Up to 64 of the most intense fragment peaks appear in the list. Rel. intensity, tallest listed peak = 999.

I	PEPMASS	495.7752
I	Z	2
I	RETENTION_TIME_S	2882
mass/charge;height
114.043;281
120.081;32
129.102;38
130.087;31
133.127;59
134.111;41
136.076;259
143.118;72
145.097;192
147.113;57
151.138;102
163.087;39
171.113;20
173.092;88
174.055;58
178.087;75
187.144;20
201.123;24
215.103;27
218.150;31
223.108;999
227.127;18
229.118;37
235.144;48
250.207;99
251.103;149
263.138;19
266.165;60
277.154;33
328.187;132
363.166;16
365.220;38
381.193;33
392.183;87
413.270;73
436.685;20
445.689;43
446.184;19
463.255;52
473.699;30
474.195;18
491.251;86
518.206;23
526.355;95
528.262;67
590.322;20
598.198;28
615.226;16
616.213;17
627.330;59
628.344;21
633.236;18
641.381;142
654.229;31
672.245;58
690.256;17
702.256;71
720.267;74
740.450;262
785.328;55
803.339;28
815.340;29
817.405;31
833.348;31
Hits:
#1 SYVDLYVK[Label:2H(4)] [very high]
Formula: C47H67[2H]4N9O14
Calculated monoisotopic mass: 989.5372 Da
Precursor mass error: -1.3 ppm
Matched intensity: 57%
Bonds covered: 6 of 7
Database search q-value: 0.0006
From protein: DNA topoisomerase 2-beta (TOP2B, Q02880)
Residues: 290-297
Organism: Homo sapiens
Stretches of unproven order: S1-Y2
Ion assignments: {"223.108": "a2", "740.450": "y6", "136.076": "imm Y", "251.103": "b2", "641.381": "y5", "328.187": "internal VDL", "151.138": "y1", "250.207": "y2", "526.355": "y4", "392.183": "internal DLY", "491.251": "internal YVDL", "413.270": "y3", "133.127": "y1-H2O", "235.144": "internal YV-CO", "134.111": "y1-NH3", "229.118": "internal DL", "277.154": "internal LY", "215.103": "internal VD", "201.123": "internal DL-CO", "263.138": "internal YV"}

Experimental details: Source species: Homo sapiens. Sample conditions: strain: HAP1; material: cells; dose: 5 µM; time: 4 hours; extract: diGly (ubiquitin remnant) peptide enrichment. Peptides were generated by digestion with trypsin. Precursors were fragmented using HCD; instrument: Q Exactive Plus.